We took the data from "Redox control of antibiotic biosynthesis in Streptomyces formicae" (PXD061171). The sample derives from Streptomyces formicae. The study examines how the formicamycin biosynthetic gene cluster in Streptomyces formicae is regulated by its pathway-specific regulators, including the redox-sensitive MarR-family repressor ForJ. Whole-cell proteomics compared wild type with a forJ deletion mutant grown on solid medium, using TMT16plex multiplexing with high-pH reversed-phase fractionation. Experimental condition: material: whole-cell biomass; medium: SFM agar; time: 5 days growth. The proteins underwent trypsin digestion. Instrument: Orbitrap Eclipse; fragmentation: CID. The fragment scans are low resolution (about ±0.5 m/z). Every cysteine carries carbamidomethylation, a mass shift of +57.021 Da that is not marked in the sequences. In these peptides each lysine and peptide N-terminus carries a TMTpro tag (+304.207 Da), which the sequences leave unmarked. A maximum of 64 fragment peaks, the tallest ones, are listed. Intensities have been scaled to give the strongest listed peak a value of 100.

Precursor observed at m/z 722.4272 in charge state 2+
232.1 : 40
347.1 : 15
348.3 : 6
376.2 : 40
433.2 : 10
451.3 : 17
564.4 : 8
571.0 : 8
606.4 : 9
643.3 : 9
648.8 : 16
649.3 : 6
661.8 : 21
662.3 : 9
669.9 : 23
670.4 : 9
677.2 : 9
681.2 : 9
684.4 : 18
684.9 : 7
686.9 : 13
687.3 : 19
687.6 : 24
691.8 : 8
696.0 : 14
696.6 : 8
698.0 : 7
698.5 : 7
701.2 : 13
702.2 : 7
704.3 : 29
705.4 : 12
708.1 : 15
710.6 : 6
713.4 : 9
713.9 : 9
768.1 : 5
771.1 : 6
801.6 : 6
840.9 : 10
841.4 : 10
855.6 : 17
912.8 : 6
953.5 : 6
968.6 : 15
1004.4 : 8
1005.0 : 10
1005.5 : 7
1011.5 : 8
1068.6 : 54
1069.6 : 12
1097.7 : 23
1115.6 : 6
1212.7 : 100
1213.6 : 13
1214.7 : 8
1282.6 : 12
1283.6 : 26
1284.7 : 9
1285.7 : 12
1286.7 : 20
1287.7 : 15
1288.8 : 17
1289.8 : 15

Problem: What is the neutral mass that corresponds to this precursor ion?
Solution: Neutral mass: 1442.840 Da; formula: (m/z − 1.00728) × 2.

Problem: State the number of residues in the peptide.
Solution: 11 residues long.

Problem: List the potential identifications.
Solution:
#1 APAVLVLEDGR - 0.99

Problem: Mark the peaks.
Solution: 1212.7 b9 | 1068.6 y10 | 232.1 y2 | 376.2 b1 | 1097.7 b8 | 855.6 b6 | 968.6 b7 | 347.1 y3 | 1213.6 b9 isotope | 1069.6 y10 isotope | 713.4 parent-H2O^2 | 643.3 b4 | 953.5 y9-H2O

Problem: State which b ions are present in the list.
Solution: b1, b4, b6, b7, b8 and b9.